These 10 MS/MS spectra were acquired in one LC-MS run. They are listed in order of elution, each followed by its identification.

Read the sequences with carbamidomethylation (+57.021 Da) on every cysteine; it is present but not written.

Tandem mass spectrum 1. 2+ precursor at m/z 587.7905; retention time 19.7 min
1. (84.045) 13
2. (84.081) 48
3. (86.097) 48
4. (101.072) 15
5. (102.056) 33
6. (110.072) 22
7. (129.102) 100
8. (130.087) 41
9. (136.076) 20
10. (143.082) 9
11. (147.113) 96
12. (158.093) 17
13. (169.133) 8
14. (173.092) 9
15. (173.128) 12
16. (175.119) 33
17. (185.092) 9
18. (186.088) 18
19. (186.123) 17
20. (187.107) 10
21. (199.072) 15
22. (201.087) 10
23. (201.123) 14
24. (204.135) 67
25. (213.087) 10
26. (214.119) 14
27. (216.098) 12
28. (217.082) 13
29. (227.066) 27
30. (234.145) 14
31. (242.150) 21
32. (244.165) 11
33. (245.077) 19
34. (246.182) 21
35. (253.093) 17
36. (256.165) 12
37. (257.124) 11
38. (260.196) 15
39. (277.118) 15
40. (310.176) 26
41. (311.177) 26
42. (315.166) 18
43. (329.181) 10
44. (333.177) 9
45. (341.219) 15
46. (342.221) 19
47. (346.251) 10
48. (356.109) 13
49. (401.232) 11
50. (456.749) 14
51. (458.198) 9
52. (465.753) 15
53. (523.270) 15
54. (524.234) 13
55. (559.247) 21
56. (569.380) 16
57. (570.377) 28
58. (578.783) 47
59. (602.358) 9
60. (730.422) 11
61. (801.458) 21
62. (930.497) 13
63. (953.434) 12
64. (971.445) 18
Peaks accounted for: 84.045 [imm. E-H2O], 84.081 [imm. K-NH3], 86.097 [imm. L/I], 101.072 [imm. Q], 102.056 [a(1)], 129.102 [y(1)-H2O], 130.087 [y(1)-NH3], 147.113 [y(1)], 173.092 [internal-EA-CO], 186.123 [y(2)-H2O], 187.107 [y(2)-NH3], 201.087 [internal-EA], 204.135 [y(2)], 217.082 [a(2)], 227.066 [b(2)-H2O], 245.077 [b(2)], 315.166 [y(3)-H2O], 333.177 [y(3)], 356.109 [b(3)-H2O], 401.232 [y(7)^2], 456.749 [y(8)-H2O^2], 465.753 [y(8)^2], 523.270 [y(9)^2], 578.783 [precursor-H2O^2], 602.358 [y(5)], 730.422 [y(6)], 801.458 [y(7)], 930.497 [y(8)], 953.434 [b(8)-H2O], 971.445 [b(8)]
Putative peptide: EDEAQRIEGK, probability 99%
Elemental formula: C47H79N15O20
Theoretical neutral mass: 1173.5626 Da
Precursor error: +3.3 ppm
Protein match: Protein kinase C-like 2 (pkc-2, P90980)
Species: Caenorhabditis elegans

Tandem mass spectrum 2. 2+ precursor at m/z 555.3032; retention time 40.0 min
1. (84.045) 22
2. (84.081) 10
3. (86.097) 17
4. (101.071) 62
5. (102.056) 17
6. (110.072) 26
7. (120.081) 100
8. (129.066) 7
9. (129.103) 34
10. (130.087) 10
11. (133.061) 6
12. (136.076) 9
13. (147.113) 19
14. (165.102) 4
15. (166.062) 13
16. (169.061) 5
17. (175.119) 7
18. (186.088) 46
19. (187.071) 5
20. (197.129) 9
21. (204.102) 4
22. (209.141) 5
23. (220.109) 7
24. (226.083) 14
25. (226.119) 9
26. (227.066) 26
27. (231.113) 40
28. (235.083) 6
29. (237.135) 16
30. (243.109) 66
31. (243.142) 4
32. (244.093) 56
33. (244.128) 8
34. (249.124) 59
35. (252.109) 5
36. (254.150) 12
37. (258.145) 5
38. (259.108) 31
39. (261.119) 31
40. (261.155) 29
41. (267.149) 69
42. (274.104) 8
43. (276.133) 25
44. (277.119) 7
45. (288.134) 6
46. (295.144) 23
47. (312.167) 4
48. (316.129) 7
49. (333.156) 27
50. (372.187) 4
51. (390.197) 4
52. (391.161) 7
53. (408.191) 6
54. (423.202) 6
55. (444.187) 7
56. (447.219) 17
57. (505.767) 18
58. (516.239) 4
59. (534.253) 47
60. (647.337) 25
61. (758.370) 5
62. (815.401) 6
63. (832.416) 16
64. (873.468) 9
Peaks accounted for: 84.045 [imm. E-H2O], 84.081 [imm. K-NH3], 86.097 [imm. L/I], 102.056 [imm. E], 110.072 [imm. H], 129.103 [y(1)-H2O], 130.087 [y(1)-NH3], 147.113 [y(1)], 209.141 [a(2)], 237.135 [b(2)], 258.145 [y(2)-H2O], 505.767 [y(9)^2], 873.468 [y(8)]
Putative peptide: VHGIEANLEK, probability 90%
Elemental formula: C48H80N14O16
Theoretical neutral mass: 1108.5877 Da
Precursor error: +3.8 ppm
Protein match: Restriction endonuclease (CELE_F58F9.3, Q20990)
Species: Caenorhabditis elegans

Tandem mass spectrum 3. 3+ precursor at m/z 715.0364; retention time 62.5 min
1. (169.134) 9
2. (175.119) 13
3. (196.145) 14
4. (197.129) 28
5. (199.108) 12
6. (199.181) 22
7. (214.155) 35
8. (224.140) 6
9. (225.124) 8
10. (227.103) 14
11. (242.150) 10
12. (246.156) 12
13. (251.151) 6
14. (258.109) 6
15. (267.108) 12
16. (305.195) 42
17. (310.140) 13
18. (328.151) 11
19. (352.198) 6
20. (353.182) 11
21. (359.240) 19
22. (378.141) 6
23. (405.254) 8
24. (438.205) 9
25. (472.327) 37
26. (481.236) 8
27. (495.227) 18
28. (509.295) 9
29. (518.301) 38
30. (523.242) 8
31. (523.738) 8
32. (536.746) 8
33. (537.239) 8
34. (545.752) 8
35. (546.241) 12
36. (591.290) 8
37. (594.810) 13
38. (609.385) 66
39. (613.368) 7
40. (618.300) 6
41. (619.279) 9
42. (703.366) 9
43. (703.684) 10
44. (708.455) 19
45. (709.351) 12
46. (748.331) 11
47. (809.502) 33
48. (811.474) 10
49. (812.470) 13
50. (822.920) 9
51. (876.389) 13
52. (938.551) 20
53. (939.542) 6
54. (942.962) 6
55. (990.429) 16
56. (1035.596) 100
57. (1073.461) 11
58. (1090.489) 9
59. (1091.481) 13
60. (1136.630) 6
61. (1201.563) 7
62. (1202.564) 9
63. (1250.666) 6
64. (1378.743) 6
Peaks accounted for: 175.119 [y(1)], 199.108 [internal-TP], 214.155 [a(2)], 224.140 [b(2)-H2O], 225.124 [b(2)-NH3], 227.103 [internal-PE], 242.150 [b(2)], 246.156 [y(2)], 251.151 [internal-HL], 258.109 [internal-QE], 267.108 [internal-EH], 305.195 [y(5)^2], 310.140 [internal-TPE-H2O], 328.151 [internal-TPE], 352.198 [b(3)-H2O], 353.182 [b(3)-NH3], 359.240 [y(3)], 405.254 [y(7)^2], 438.205 [b(7)-H2O^2], 472.327 [y(4)], 481.236 [b(4)-H2O], 495.227 [b(8)-H2O^2], 509.295 [y(9)-H2O^2], 518.301 [y(9)^2], 545.752 [b(9)-H2O^2], 546.241 [b(9)-NH3^2], 609.385 [y(5)], 618.300 [b(5)-H2O], 619.279 [b(5)-NH3], 708.455 [y(6)], 709.351 [precursor-NH3^3], 748.331 [b(6)-NH3], 809.502 [y(7)], 822.920 [y(14)^2], 876.389 [b(7)-NH3], 938.551 [y(8)], 942.962 [y(16)-NH3^2], 990.429 [b(8)-NH3], 1035.596 [y(9)], 1090.489 [b(9)-H2O], 1091.481 [b(9)-NH3], 1136.630 [y(10)], 1378.743 [y(12)]
Putative peptide: QIQEHEQNTPETVHLIAR, probability 99%
Elemental formula: C91H147N29O31
Theoretical neutral mass: 2142.0818 Da
Precursor error: +2.6 ppm

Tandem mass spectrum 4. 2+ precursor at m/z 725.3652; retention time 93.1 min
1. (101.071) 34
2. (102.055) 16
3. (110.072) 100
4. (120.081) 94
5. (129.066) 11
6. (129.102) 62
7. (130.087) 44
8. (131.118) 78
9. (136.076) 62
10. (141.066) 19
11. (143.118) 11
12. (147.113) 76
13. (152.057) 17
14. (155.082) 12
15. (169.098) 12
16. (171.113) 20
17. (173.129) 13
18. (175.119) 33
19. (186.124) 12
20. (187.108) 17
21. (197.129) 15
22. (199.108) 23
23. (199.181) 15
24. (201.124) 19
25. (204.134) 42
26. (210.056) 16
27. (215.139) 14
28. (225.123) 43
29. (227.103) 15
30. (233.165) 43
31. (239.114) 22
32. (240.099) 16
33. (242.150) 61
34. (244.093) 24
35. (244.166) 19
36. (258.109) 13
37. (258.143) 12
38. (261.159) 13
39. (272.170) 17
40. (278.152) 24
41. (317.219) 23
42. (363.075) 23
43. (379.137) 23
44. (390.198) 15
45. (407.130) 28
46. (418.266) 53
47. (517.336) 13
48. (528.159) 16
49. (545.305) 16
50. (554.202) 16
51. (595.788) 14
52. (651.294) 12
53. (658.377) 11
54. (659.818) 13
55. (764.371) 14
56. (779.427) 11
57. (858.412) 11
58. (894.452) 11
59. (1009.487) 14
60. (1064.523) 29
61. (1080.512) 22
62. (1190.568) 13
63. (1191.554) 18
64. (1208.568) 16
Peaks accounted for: 101.071 [imm. Q], 120.081 [imm. F], 129.102 [y(1)-H2O], 130.087 [y(1)-NH3], 147.113 [y(1)], 186.124 [y(2)-H2O], 187.108 [y(2)-NH3], 204.134 [y(2)], 225.123 [b(2)-NH3], 242.150 [b(2)], 317.219 [y(3)], 418.266 [y(4)], 517.336 [y(5)], 595.788 [y(11)-H2O^2], 659.818 [y(12)-H2O^2], 779.427 [y(7)], 894.452 [y(8)], 1009.487 [y(9)], 1080.512 [y(10)], 1190.568 [y(11)-H2O], 1191.554 [y(11)-NH3], 1208.568 [y(11)]
Putative peptide: LQQADDDFVTLGK, probability 99%
Elemental formula: C63H100N16O23
Theoretical neutral mass: 1448.7147 Da
Precursor error: +0.8 ppm
Protein match: FYVE-type domain-containing protein (rabn-5, Q19088)
Species: Caenorhabditis elegans

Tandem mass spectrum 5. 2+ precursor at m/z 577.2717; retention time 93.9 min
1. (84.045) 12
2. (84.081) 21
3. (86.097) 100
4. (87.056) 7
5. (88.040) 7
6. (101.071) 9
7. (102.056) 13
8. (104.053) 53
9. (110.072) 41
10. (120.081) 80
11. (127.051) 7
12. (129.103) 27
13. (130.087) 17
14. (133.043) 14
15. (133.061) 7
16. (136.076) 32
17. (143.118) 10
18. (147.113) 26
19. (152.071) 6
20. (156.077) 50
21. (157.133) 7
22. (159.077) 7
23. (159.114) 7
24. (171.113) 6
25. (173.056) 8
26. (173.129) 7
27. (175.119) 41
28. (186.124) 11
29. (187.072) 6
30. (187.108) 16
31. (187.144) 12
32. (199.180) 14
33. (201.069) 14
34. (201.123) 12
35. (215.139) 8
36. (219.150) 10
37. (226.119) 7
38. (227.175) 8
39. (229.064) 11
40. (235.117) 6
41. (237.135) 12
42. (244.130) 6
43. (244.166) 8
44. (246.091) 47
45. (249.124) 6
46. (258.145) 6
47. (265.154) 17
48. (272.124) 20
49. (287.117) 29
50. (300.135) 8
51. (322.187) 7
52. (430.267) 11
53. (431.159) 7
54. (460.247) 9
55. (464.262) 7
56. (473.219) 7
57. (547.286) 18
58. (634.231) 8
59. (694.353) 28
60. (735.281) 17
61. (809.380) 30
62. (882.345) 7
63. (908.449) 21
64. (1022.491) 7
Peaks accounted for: 86.097 [imm. L/I], 87.056 [imm. N], 88.040 [imm. D], 104.053 [imm. M], 120.081 [imm. F], 143.118 [internal-GI-CO], 171.113 [internal-GI], 175.119 [y(1)], 229.064 [b(2)-NH3], 246.091 [b(2)], 258.145 [internal-SGI], 460.247 [y(4)], 547.286 [y(5)], 694.353 [y(6)], 809.380 [y(7)], 908.449 [y(8)], 1022.491 [y(9)]
Putative peptide: MNVDFSGIDR, probability 99%
Elemental formula: C48H76N14O17S
Theoretical neutral mass: 1152.5234 Da
Precursor error: +4.8 ppm
Protein match: Phosphoprotein (CELE_F53A2.3, O45548)
Species: Caenorhabditis elegans

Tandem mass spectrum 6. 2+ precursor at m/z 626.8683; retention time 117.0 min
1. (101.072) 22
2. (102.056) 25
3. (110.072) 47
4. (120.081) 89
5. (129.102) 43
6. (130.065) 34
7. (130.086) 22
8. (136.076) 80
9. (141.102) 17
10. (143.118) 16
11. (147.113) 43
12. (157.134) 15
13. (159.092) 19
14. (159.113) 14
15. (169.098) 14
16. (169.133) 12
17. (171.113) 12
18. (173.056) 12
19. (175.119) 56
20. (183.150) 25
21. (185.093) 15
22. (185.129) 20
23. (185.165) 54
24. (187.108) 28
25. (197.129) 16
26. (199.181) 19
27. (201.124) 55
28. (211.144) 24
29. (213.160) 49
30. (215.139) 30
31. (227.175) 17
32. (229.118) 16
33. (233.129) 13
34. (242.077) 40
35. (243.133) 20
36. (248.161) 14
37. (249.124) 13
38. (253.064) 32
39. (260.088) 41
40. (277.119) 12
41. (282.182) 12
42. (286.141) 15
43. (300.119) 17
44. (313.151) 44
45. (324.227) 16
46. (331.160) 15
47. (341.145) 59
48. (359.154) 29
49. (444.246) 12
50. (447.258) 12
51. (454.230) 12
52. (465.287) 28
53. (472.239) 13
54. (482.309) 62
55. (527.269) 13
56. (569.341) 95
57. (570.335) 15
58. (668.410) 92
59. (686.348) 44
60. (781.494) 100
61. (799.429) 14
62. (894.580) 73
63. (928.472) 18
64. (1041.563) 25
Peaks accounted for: 173.056 [b(2)], 175.119 [y(1)], 242.077 [b(3)-H2O], 260.088 [b(3)], 331.160 [a(4)], 341.145 [b(4)-H2O], 359.154 [b(4)], 444.246 [a(5)], 454.230 [b(5)-H2O], 465.287 [y(4)-NH3], 472.239 [b(5)], 482.309 [y(4)], 569.341 [y(5)], 668.410 [y(6)], 781.494 [y(7)], 894.580 [y(8)]
Putative peptide: GDSVILVSPPIR, probability 99%
Elemental formula: C56H97N15O17
Theoretical neutral mass: 1251.7187 Da
Precursor error: +2.7 ppm
Protein match: U6 snRNA-associated Sm-like protein LSm3 (lsm-3, Q9U1W8)
Species: Caenorhabditis elegans

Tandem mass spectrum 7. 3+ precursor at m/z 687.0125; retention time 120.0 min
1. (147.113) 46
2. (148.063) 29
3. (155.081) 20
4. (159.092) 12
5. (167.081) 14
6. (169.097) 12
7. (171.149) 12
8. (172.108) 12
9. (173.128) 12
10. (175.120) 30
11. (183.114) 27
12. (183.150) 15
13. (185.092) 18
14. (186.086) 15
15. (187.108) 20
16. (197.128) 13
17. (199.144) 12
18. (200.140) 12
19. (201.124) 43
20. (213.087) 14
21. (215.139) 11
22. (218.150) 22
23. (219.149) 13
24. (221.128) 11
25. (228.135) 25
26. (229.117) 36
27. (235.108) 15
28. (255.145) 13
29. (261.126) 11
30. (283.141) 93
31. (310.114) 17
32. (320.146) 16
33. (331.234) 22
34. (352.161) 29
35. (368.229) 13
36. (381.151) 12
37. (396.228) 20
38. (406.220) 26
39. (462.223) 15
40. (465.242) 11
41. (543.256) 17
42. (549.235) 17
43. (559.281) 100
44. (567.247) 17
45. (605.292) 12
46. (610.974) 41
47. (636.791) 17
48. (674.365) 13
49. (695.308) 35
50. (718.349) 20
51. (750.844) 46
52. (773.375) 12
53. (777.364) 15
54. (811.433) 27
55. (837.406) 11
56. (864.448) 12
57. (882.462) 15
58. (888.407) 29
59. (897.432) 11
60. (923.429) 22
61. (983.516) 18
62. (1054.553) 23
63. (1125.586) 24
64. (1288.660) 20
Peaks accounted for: 147.113 [y(1)], 200.140 [y(2)-H2O], 201.124 [a(2)], 218.150 [y(2)], 229.117 [b(2)], 283.141 [internal-PGQ], 331.234 [y(3)], 406.220 [y(7)^2], 543.256 [internal-PGQIM[Oxidation]], 610.974 [y(17)^3], 718.349 [y(13)^2], 750.844 [b(14)^2], 811.433 [y(7)], 882.462 [y(8)], 983.516 [y(9)], 1054.553 [y(10)], 1125.586 [y(11)], 1288.660 [y(12)]
Putative peptide: LDPGQIM[Oxidation]YAATAHDLDLAK, probability 99%
Elemental formula: C90H143N23O30S
Theoretical neutral mass: 2058.0092 Da
Precursor error: +3.1 ppm
Protein match: Piezo-type mechanosensitive ion channel component 1 (pezo-1, A0A061ACU2)
Species: Caenorhabditis elegans

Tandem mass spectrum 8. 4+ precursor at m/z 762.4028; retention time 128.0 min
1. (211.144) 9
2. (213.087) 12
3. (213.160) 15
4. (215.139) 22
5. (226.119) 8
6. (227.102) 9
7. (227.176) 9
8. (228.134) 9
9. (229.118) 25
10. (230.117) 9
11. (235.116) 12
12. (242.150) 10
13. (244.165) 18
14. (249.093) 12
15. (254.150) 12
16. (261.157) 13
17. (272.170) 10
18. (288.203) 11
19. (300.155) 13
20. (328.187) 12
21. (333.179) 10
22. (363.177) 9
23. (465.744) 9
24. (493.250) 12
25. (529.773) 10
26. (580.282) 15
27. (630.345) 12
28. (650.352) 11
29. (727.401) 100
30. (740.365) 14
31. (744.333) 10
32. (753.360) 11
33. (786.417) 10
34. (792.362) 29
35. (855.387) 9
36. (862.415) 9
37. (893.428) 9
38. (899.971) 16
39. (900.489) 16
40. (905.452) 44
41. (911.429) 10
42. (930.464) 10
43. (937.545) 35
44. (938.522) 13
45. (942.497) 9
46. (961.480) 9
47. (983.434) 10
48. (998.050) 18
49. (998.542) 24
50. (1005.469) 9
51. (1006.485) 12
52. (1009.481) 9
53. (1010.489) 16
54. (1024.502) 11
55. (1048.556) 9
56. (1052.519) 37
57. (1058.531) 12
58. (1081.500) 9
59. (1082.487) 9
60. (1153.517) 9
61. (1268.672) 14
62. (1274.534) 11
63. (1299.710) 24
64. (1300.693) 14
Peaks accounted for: 211.144 [internal-LP], 213.087 [internal-PD], 226.119 [internal-QP], 228.134 [b(3)], 229.118 [internal-DL], 254.150 [internal-PVG], 300.155 [internal-LGE], 333.179 [y(3)], 363.177 [internal-PHQ], 493.250 [b(5)], 580.282 [b(6)], 630.345 [y(6)], 650.352 [y(12)^2], 727.401 [y(7)], 792.362 [b(8)], 899.971 [y(17)^2], 905.452 [b(9)], 937.545 [y(9)], 998.050 [y(19)^2], 1048.556 [y(10)-NH3], 1052.519 [b(10)], 1268.672 [y(24)-H2O^2], 1299.710 [y(12)]
Putative peptide: AVGHQSPDLFPVGQNSLPHQPIPPSLGEK, probability 90%
Elemental formula: C137H212N38O41
Theoretical neutral mass: 3045.5672 Da
Precursor error: +4.9 ppm
Protein match: Extracellular serine/threonine protein kinase CeFam20 (famk-1, Q9XTW2)
Species: Caenorhabditis elegans

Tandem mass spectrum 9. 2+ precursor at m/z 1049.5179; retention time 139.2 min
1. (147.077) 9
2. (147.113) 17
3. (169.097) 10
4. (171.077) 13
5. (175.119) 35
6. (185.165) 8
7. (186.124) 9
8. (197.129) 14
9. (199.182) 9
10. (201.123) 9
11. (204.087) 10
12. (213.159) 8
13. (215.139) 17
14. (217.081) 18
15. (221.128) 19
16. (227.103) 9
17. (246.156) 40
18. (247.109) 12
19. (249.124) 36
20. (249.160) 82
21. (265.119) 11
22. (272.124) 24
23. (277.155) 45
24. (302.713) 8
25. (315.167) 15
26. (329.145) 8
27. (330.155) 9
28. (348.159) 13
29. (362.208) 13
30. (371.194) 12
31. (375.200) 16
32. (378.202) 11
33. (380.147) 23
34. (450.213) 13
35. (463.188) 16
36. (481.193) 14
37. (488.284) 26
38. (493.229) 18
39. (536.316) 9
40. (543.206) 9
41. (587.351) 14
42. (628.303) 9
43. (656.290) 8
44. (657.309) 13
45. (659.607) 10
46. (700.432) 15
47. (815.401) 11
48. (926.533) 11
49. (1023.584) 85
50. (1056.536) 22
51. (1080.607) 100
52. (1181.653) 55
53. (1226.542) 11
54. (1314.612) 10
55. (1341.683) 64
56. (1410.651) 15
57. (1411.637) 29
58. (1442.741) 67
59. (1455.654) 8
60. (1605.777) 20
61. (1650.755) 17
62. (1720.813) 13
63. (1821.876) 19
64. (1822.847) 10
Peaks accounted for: 175.119 [y(1)], 185.165 [internal-LV-CO], 197.129 [internal-IT-H2O], 213.159 [internal-LV], 215.139 [internal-IT], 217.081 [internal-TD], 227.103 [internal-PE], 246.156 [y(2)], 247.109 [internal-YT-H2O], 249.160 [a(2)], 265.119 [internal-YT], 277.155 [b(2)], 375.200 [y(3)], 378.202 [b(3)], 380.147 [internal-TDY], 481.193 [internal-TDYT], 488.284 [y(4)], 493.229 [b(4)], 587.351 [y(5)], 656.290 [b(5)], 700.432 [y(6)], 926.533 [y(8)], 1023.584 [y(9)], 1080.607 [y(10)], 1181.653 [y(11)], 1341.683 [y(12)], 1442.741 [y(13)], 1720.813 [y(15)], 1821.876 [y(16)]
Putative peptide: YITDYTCTGPPELVLEAR, probability 99%
Elemental formula: C93H144N22O31S
Theoretical neutral mass: 2097.0089 Da
Precursor error: +5.9 ppm
Protein match: Phospholipid phosphatase homolog 1.2 homolog (plpp-1.2, Q10022)
Species: Caenorhabditis elegans

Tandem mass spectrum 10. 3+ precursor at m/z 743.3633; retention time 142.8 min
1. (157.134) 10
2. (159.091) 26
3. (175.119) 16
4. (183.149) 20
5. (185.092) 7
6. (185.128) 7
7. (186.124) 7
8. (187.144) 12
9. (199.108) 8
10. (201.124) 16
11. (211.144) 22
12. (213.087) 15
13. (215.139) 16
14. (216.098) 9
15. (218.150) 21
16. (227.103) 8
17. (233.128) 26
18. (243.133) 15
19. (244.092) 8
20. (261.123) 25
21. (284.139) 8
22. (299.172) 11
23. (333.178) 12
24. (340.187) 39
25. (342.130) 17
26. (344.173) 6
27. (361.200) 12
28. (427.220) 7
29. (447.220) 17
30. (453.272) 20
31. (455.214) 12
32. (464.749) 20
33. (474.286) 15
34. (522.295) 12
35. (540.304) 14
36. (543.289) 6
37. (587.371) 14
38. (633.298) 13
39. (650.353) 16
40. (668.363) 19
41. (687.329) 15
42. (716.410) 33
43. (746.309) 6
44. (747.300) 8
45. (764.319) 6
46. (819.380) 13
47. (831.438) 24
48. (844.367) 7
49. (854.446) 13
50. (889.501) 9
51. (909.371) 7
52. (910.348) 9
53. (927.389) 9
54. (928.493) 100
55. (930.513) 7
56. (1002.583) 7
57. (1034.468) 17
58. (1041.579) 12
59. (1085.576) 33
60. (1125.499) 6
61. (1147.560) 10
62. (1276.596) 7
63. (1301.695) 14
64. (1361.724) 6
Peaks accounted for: 159.091 [imm. W], 175.119 [y(1)], 342.130 [internal-PDE], 344.173 [y(2)-NH3], 361.200 [y(2)], 455.214 [internal-LPDE], 464.749 [y(7)^2], 474.286 [y(3)], 587.371 [y(4)], 716.410 [y(5)], 746.309 [b(7)-H2O], 747.300 [b(7)-NH3], 764.319 [b(7)], 831.438 [y(6)], 909.371 [b(8)-H2O], 927.389 [b(8)], 928.493 [y(7)], 1041.579 [y(8)], 1301.695 [y(10)]
Putative peptide: SAFNTDQYPYLPDEILWR, probability 99%
Elemental formula: C104H146N24O31
Theoretical neutral mass: 2227.0586 Da
Precursor error: +4.3 ppm
Protein match: Asparagine synthetase [glutamine-hydrolyzing] (asns-2, Q21463)
Species: Caenorhabditis elegans

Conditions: Organisms in this study: Caenorhabditis elegans and Homo sapiens. Enzymatic digestion was performed using trypsin. For these measurements the instrument was Q Exactive HF and fragmentation was done by HCD.